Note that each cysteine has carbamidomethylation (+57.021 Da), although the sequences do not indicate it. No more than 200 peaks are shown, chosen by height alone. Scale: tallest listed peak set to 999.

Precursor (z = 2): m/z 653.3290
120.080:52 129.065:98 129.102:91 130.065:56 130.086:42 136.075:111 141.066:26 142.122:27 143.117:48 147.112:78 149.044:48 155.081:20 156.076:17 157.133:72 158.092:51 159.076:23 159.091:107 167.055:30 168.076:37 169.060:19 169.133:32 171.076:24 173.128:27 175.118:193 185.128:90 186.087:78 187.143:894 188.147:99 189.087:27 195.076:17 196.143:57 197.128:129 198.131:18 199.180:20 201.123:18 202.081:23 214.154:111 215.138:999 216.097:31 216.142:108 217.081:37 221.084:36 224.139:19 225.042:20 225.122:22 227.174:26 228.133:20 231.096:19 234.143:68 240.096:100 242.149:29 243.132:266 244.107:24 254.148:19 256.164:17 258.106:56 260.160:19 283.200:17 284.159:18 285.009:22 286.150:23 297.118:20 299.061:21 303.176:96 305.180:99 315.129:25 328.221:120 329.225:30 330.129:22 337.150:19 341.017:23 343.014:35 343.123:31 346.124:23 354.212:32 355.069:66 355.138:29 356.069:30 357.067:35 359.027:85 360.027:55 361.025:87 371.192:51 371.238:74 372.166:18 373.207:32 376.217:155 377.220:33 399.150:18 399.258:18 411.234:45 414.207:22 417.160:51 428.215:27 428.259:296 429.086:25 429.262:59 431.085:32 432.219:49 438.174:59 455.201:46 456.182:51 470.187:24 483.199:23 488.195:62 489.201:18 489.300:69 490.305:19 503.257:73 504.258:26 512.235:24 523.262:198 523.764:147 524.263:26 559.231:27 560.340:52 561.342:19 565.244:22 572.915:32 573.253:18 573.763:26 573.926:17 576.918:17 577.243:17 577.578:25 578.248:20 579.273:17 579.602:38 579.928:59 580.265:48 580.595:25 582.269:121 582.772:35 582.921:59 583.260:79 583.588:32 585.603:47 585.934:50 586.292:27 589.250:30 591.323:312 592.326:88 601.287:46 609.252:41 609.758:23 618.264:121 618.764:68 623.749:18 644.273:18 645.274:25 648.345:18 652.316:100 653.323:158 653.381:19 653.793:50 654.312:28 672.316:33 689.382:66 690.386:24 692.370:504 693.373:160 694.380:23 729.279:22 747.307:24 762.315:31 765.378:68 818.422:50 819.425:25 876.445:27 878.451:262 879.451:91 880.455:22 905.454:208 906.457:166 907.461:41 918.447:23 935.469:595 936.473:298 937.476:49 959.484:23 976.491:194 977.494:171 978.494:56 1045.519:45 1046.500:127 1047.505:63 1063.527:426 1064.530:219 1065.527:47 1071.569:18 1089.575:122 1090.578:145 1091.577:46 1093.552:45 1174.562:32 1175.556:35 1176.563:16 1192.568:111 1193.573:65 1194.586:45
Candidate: IEQGWTYGPVR
Certainty: almost certain, 99%
Share of listed intensity explained: 48%
Bond coverage: 9 of 10
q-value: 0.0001
Species: Mus musculus
Neutral mass: 1304.643 Da
Ion assignments: [(175.118, "y1"), (371.238, "y3"), (428.259, "y4"), (591.323, "y5"), (692.370, "y6"), (878.451, "y7"), (935.469, "y8"), (1063.527, "y9"), (1192.568, "y10"), (243.132, "b2"), (371.192, "b3"), (428.215, "b4"), (158.092, "y1-17"), (354.212, "y3-17"), (411.234, "y4-17"), (918.447, "y8-17"), (1045.519, "y9-18"), (1046.500, "y9-17"), (523.262, "y9-18^2+"), (1174.562, "y10-18"), (225.122, "b2-18"), (215.138, "a2"), (155.081, "int GP"), (169.133, "int PV-28"), (186.087, "int QG"), (197.128, "int PV"), (240.096, "int EQ-18"), (244.107, "int GW"), (254.148, "int GPV"), (258.106, "int EQ"), (297.118, "int EQG-18"), (315.129, "int EQG"), (372.166, "int QGW"), (136.075, "Imm-Y"), (159.091, "Imm-W"), (198.131, "int PV M+1"), (216.142, "a2 M+1"), (429.262, "y4 M+1"), (523.764, "y9-18^2+ M+1"), (524.263, "y9-18^2+ M+2"), (592.326, "y5 M+1"), (693.373, "y6 M+1"), (694.380, "y6 M+2"), (879.451, "y7 M+1"), (880.455, "y7 M+2"), (936.473, "y8 M+1"), (937.476, "y8 M+2"), (1047.505, "y9-17 M+1"), (1064.530, "y9 M+1"), (1065.527, "y9 M+2"), (1175.556, "y10-18 M+1"), (1176.563, "y10-18 M+2"), (1193.573, "y10 M+1"), (1194.586, "y10 M+2")]
Another precursor seems to contribute: TLLASEEAIAASK (2+), giving y1 147.112, y2 234.143, y3 305.180, b3 328.221, y4 376.217, b4 399.258, y5 489.300, y6 560.340, y7 689.382, y8 818.422, y9 905.454, y10 976.491, y11 1089.575

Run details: Sample from Mus musculus. Recorded for this sample: strain: C57BL/6J; material: quadriceps muscle; extract: multiplexed kinase inhibitor bead enrichment. Proteins were subjected to digestion with trypsin. Run on Q Exactive HF, fragmented with HCD.